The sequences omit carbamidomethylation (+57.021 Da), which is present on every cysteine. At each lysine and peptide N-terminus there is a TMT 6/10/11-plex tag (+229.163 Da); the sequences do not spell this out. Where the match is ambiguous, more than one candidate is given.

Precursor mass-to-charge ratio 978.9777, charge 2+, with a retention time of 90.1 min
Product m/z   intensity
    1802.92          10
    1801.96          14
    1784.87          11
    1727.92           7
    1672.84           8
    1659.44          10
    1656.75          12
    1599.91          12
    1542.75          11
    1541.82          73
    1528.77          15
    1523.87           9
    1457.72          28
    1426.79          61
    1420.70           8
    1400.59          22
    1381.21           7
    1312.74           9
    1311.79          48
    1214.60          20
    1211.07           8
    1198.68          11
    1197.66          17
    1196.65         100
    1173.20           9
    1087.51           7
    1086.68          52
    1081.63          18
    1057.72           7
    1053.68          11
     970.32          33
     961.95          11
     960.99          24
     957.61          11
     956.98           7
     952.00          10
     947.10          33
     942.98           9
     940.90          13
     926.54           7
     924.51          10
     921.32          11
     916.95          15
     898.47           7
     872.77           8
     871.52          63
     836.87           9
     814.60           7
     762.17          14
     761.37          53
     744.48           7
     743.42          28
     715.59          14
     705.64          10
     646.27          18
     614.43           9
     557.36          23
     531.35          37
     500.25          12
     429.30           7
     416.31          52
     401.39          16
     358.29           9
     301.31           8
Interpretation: AGAAGGEQPLDDDDGLAR
Confidence: secure
Chemical formula: C77[13C]4H130N23[15N]O32 | Share of listed intensity explained: 72% | Bonds covered: 13 of 17 | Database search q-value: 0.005 | Species: Mus musculus | Order taken from the database: P9-L10, G15-R18
Marked peaks:
- b11, 1196.65
- b14, 1541.82
- b8, 871.52
- b13, 1426.79
- y7, 761.37
- y4, 416.31
- y10, 1086.68
- b12, 1311.79
- y5, 531.35
- prec-H2O²⁺, 970.32
- b7, 743.42
- y14, 1457.72
- b5, 557.36
- y13, 1400.59
- y11, 1214.60
- b10, 1081.63
- y6, 646.27
- b11 13C, 1197.66
- a3, 401.39
- y15, 1528.77
- y17, 1656.75
- y16, 1599.91
- b4, 500.25
- b14 13C, 1542.75
- a10, 1053.68
- b6, 614.43
- b2, 358.29
- b12 13C, 1312.74
- b1, 301.31
- b3, 429.30
- b7 13C, 744.48
- y10 13C, 1087.51

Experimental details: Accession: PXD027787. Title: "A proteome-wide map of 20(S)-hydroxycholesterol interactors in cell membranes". Derived from Mus musculus. Experimental condition: strain: NIH3T3; material: cell lysate; extract: biotinylated 20(S)-hydroxycholesterol probe pulldown; method: TMT10plex labelling, real-time search. Digested with trypsin. The data were collected using CID fragmentation. Fragments were measured at unit resolution, so match them within 0.5 m/z.